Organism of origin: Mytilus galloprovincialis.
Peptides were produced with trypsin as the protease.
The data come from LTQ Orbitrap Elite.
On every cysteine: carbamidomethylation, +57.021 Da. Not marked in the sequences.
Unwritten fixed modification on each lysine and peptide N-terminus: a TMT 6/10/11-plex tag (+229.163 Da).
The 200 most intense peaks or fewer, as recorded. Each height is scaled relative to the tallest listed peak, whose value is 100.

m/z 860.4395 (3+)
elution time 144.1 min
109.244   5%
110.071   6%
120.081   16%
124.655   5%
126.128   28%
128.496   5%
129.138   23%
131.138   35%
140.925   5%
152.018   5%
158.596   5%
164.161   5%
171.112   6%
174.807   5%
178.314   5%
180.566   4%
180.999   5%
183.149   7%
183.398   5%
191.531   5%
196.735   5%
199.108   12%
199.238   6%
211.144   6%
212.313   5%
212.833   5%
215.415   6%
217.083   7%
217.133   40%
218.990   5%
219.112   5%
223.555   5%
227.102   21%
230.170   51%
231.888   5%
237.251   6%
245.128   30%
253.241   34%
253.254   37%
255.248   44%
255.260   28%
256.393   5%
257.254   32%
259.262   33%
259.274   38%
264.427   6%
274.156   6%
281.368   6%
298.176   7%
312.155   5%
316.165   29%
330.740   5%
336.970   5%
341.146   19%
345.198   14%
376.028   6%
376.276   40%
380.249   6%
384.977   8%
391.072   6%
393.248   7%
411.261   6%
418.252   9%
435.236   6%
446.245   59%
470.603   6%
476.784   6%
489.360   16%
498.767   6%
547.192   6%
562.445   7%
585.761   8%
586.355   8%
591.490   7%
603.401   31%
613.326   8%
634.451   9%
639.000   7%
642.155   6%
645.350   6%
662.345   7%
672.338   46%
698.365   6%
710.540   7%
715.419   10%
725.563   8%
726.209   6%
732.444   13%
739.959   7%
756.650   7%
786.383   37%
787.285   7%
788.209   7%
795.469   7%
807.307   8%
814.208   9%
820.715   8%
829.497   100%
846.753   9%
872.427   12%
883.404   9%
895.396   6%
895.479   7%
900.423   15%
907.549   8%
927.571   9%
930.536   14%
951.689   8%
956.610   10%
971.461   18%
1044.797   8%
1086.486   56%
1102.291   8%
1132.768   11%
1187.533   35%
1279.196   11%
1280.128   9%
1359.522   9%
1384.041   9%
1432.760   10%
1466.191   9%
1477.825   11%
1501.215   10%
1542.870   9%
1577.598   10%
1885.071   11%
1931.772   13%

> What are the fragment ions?
| m/z | ion |
|---|---|
| 376.276 | y1 +K |
| 489.360 | y2 +I |
| 603.401 | y3 +N |
| 732.444 | y4 +E |
| 829.497 | y5 +P |
| 930.536 | y6 +T |
| 345.198 | b1 +D |
| 446.245 | b2 +T |
| 672.338 | b4 +PE |
| 786.383 | b5 +N |
| 900.423 | b6 +N |
| 971.461 | b7 +A |
| 1086.486 | b8 +D |
| 1187.533 | b9 +T |
| 715.419 | y4-NH3 |
| 883.404 | b6-NH3 |
| 418.252 | a2 |
| 872.427 | a6 |
| 316.165 | internal-PFA |
| 341.146 | internal-PEN |
| 120.081 | imm F |
| 230.170 | whole tag |
| 126.128 | tag reporter |
| 129.138 | tag reporter |
| 131.138 | tag reporter |

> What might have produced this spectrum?
DTPENNADTPFAFTPENIK (secure, 99%)

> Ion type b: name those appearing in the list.
b1, b2, b4, b5, b6, b7, b8 and b9.

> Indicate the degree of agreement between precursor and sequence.
The calculated m/z equals 860.4392; accordingly, the error equals +0.4 ppm.

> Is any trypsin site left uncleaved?
The peptide contains none.